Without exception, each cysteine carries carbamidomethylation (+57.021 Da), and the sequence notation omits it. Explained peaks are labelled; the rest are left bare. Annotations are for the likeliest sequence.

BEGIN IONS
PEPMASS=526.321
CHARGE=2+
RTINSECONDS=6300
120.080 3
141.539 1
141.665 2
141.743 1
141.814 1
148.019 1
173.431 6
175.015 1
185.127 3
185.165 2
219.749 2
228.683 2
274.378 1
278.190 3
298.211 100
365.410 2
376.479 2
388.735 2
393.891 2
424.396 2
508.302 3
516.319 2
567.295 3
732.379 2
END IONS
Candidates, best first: no peptide assigned
Precursor neutral mass: 1050.627 Da

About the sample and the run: Proteins were proteolysed with trypsin. MS instrument: Orbitrap Fusion | fragmentation: HCD.